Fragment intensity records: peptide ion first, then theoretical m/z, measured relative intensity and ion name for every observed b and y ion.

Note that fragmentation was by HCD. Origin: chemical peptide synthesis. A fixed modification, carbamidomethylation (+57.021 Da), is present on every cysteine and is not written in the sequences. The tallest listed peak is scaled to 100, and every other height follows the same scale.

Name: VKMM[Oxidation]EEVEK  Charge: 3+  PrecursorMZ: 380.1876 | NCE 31
  mz 147.1128 intensity 100 [y(1)]
  mz 228.1707 intensity 34 [b(2)]
  mz 276.1554 intensity 70 [y(2)]
  mz 318.1482 intensity 1 [b(5) 2+]
  mz 375.2238 intensity 64 [y(3)]
  mz 504.2664 intensity 53 [y(4)]
  mz 506.2466 intensity 11 [b(4)]
  mz 520.2436 intensity 32 [y(8) 2+]
  mz 633.3090 intensity 33 [y(5)]
  mz 635.2891 intensity 7 [b(5)]
  mz 764.3317 intensity 40 [b(6)]
  mz 911.3849 intensity 19 [y(7)]

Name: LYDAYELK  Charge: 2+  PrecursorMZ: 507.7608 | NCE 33
  mz 147.1128 intensity 48 [y(1)]
  mz 260.1969 intensity 61 [y(2)]
  mz 277.1547 intensity 13 [b(2)]
  mz 389.2395 intensity 22 [y(3)]
  mz 392.1816 intensity 9 [b(3)]
  mz 552.3028 intensity 23 [y(4)]
  mz 623.3399 intensity 29 [y(5)]
  mz 738.3668 intensity 100 [y(6)]
  mz 901.4302 intensity 52 [y(7)]

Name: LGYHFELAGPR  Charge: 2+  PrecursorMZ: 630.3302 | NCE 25
  mz 171.1128 intensity 2 [b(2)]
  mz 175.1190 intensity 2 [y(1)]
  mz 272.1717 intensity 3 [y(2)]
  mz 329.1932 intensity 15 [y(3)]
  mz 334.1761 intensity 3 [b(3)]
  mz 400.2303 intensity 12 [y(4)]
  mz 463.7458 intensity 100 [y(8) 2+]
  mz 471.2350 intensity 29 [b(4)]
  mz 513.3143 intensity 15 [y(5)]
  mz 545.2775 intensity 42 [y(9) 2+]
  mz 573.7881 intensity 44 [y(10) 2+]
  mz 618.3035 intensity 17 [b(5)]
  mz 642.3569 intensity 36 [y(6)]
  mz 747.3461 intensity 10 [b(6)]
  mz 789.4254 intensity 73 [y(7)]
  mz 860.4301 intensity 6 [b(7)]
  mz 926.4843 intensity 19 [y(8)]
  mz 931.4672 intensity 9 [b(8)]
  mz 988.4887 intensity 3 [b(9)]
  mz 1089.5476 intensity 3 [y(9)]
  mz 1146.5691 intensity 2 [y(10)]

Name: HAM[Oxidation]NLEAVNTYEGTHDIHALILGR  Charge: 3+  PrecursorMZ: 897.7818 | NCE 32
  mz 175.1190 intensity 12 [y(1)]
  mz 209.1033 intensity 100 [b(2)]
  mz 232.1404 intensity 20 [y(2)]
  mz 292.1365 intensity 8 [b(5) 2+]
  mz 345.2245 intensity 27 [y(3)]
  mz 356.1387 intensity 6 [b(3)]
  mz 356.6578 intensity 2 [b(6) 2+]
  mz 390.2480 intensity 4 [y(7) 2+]
  mz 392.1763 intensity 6 [b(7) 2+]
  mz 441.7105 intensity 2 [b(8) 2+]
  mz 458.3085 intensity 20 [y(4)]
  mz 470.1816 intensity 8 [b(4)]
  mz 504.3035 intensity 2 [y(9) 2+]
  mz 549.2559 intensity 10 [b(10) 2+]
  mz 571.3926 intensity 18 [y(5)]
  mz 572.8329 intensity 24 [y(10) 2+]
  mz 583.2657 intensity 14 [b(5)]
  mz 623.3568 intensity 6 [y(11) 2+]
  mz 642.4297 intensity 41 [y(6)]
  mz 651.8675 intensity 20 [y(12) 2+]
  mz 695.3088 intensity 2 [b(12) 2+]
  mz 712.3083 intensity 16 [b(6)]
  mz 716.3888 intensity 8 [y(13) 2+]
  mz 779.4886 intensity 57 [y(7)]
  mz 783.3454 intensity 20 [b(7)]
  mz 797.9205 intensity 10 [y(14) 2+]
  mz 848.4443 intensity 10 [y(15) 2+]
  mz 882.4138 intensity 22 [b(8)]
  mz 892.5727 intensity 37 [y(8)]
  mz 900.3863 intensity 16 [b(16) 2+]
  mz 905.4658 intensity 18 [y(16) 2+]
  mz 954.9999 intensity 8 [y(17) 2+]
  mz 956.9283 intensity 4 [b(17) 2+]
  mz 990.5185 intensity 18 [y(18) 2+]
  mz 996.4567 intensity 10 [b(9)]
  mz 1007.5997 intensity 43 [y(9)]
  mz 1025.4578 intensity 4 [b(18) 2+]
  mz 1055.0398 intensity 14 [y(19) 2+]
  mz 1060.9763 intensity 4 [b(19) 2+]
  mz 1097.5044 intensity 8 [b(10)]
  mz 1111.5818 intensity 4 [y(20) 2+]
  mz 1117.5184 intensity 2 [b(20) 2+]
  mz 1144.6586 intensity 24 [y(10)]
  mz 1242.1210 intensity 6 [y(22) 2+]
  mz 1260.5677 intensity 2 [b(11)]
  mz 1277.6395 intensity 6 [y(23) 2+]
  mz 1302.7277 intensity 24 [y(12)]
  mz 1389.6104 intensity 6 [b(12)]
  mz 1431.7703 intensity 18 [y(13)]
  mz 1594.8336 intensity 8 [y(14)]
  mz 1695.8813 intensity 4 [y(15)]
  mz 1809.9242 intensity 6 [y(16)]

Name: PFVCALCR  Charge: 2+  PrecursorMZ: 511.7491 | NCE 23
  mz 175.1190 intensity 4 [y(1)]
  mz 245.1284 intensity 71 [b(2)]
  mz 335.1496 intensity 7 [y(2)]
  mz 340.1544 intensity 2 [y(5) 2+]
  mz 344.1969 intensity 32 [b(3)]
  mz 389.6886 intensity 5 [y(6) 2+]
  mz 448.2337 intensity 9 [y(3)]
  mz 463.2228 intensity 8 [y(7) 2+]
  mz 504.2275 intensity 9 [b(4)]
  mz 519.2708 intensity 18 [y(4)]
  mz 575.2646 intensity 4 [b(5)]
  mz 679.3015 intensity 71 [y(5)]
  mz 688.3487 intensity 4 [b(6)]
  mz 778.3698 intensity 100 [y(6)]
  mz 848.3793 intensity 2 [b(7)]
  mz 925.4382 intensity 29 [y(7)]

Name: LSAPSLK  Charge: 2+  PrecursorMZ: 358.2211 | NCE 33
  mz 147.1128 intensity 21 [y(1)]
  mz 201.1234 intensity 11 [b(2)]
  mz 222.6445 intensity 6 [y(4) 2+]
  mz 260.1969 intensity 28 [y(2)]
  mz 347.2289 intensity 18 [y(3)]
  mz 369.2133 intensity 4 [b(4)]
  mz 444.2816 intensity 100 [y(4)]
  mz 456.2453 intensity 2 [b(5)]
  mz 515.3188 intensity 28 [y(5)]
  mz 602.3508 intensity 58 [y(6)]

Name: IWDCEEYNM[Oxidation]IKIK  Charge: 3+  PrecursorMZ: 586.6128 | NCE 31
  mz 147.1128 intensity 57 [y(1)]
  mz 260.1969 intensity 41 [y(2)]
  mz 300.1707 intensity 43 [b(2)]
  mz 388.2918 intensity 33 [y(3)]
  mz 415.1976 intensity 8 [b(3)]
  mz 463.2624 intensity 5 [y(7) 2+]
  mz 501.3759 intensity 15 [y(4)]
  mz 527.7837 intensity 5 [y(8) 2+]
  mz 592.3050 intensity 7 [y(9) 2+]
  mz 648.4113 intensity 12 [y(5)]
  mz 672.3203 intensity 42 [y(10) 2+]
  mz 729.8338 intensity 100 [y(11) 2+]
  mz 762.4542 intensity 36 [y(6)]
  mz 822.8735 intensity 70 [y(12) 2+]
  mz 833.3134 intensity 4 [b(6)]
  mz 925.5176 intensity 31 [y(7)]
  mz 1054.5602 intensity 21 [y(8)]
  mz 1183.6028 intensity 15 [y(9)]
  mz 1343.6334 intensity 4 [y(10)]

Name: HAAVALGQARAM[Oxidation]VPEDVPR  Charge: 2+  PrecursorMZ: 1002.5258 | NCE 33
  mz 175.1190 intensity 6 [y(1)]
  mz 272.1717 intensity 18 [y(2)]
  mz 371.2401 intensity 100 [y(3)]
  mz 379.2088 intensity 6 [b(4)]
  mz 486.2671 intensity 12 [y(4)]
  mz 712.3624 intensity 6 [y(6)]
  mz 1633.8115 intensity 12 [b(16)]